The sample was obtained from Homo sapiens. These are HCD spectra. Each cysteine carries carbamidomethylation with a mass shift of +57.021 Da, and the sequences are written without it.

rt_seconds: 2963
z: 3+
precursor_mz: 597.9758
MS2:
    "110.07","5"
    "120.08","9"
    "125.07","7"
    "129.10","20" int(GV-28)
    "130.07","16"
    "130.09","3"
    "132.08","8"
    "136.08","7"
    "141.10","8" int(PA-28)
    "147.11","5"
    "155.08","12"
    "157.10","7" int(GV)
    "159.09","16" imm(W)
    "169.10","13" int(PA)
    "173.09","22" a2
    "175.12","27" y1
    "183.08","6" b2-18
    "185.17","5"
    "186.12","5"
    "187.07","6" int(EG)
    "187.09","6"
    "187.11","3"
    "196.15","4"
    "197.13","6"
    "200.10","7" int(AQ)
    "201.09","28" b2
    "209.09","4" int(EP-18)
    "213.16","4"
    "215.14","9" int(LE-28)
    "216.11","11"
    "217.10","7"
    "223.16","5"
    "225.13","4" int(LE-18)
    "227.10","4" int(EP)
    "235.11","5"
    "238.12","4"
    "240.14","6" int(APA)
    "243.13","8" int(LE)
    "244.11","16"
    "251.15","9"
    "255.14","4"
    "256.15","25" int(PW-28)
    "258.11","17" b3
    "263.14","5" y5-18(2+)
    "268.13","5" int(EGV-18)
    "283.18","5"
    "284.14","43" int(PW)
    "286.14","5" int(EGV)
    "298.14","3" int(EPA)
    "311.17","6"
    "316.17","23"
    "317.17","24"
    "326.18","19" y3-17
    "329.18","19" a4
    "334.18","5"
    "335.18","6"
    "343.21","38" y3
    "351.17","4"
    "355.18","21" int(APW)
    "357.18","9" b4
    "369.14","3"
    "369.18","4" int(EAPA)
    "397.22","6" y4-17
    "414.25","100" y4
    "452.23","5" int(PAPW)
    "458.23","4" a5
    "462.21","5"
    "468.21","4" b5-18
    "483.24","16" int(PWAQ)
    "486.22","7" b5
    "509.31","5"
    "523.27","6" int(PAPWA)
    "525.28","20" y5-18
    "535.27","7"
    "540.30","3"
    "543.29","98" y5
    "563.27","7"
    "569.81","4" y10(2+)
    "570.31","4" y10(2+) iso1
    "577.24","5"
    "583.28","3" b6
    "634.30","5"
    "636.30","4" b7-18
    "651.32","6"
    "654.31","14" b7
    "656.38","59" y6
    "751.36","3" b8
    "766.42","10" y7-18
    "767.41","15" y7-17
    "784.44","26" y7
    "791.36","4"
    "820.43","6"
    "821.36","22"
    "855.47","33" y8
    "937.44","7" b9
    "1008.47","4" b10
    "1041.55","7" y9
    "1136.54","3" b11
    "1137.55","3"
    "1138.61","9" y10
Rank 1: AEGVEPAPWAQLEAPAR, very high, 99%
PTMs: none | Calculated monoisotopic mass: 1790.8951 Da | Cleavages seen: 14 of 16 | Measured neutral mass: 1790.906 Da | Stretches of unproven order: A1-E2, P15-A16